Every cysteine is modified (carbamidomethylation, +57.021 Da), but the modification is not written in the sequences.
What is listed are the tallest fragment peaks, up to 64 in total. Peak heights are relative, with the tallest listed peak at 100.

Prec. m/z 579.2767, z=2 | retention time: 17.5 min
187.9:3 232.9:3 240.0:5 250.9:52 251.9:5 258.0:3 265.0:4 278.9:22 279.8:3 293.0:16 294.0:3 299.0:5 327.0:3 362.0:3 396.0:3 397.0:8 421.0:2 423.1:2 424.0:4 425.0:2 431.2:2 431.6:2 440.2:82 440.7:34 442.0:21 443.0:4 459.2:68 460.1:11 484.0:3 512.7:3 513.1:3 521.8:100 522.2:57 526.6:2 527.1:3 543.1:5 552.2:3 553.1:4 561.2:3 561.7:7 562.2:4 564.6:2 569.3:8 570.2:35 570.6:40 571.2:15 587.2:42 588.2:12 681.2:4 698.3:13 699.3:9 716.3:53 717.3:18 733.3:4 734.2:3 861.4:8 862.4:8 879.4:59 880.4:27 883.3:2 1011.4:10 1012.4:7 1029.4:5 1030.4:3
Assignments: 362.0 y3 +SQK, 459.2 y4 +P, 587.2 y5 +K, 716.3 y6 +E, 879.4 y7 +Y, 440.2 y7 2+, 521.8 y8 2+ +Y, 278.9 b2 +DY, 442.0 b3 +Y, 883.3 b7, 1011.4 b8 +Q, 258.0 y2-NH3, 569.3 y5-H2O, 698.3 y6-H2O, 861.4 y7-H2O, 862.4 y7-NH3, 424.0 b3-H2O, 553.1 b4-H2O, 681.2 b5-H2O, 250.9 a2, 570.6 prec-H2O 2+, 443.0 b3 M+1, 460.1 y4 M+1, 588.2 y5 M+1, 717.3 y6 M+1, 880.4 y7 M+1, 1012.4 b8 M+1
Proposed sequence: DYYEKPSQK
ID confidence: 0.99
Modifications: none
Monoisotopic mass: 1156.5401 Da
Cleavages seen: 8 of 8
Observed mass: 1156.539 Da
Residues whose order the peaks leave open: none

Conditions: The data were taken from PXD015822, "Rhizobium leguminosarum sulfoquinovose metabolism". The sample under study is from Rhizobium cf. leguminosarum. The sample: material: whole cell lysate; treatment: sulfoquinovose. The protease used was trypsin. Instrument = LTQ Orbitrap Elite; fragmentation = CID. Fragments were measured at unit resolution, so match them within 0.5 m/z.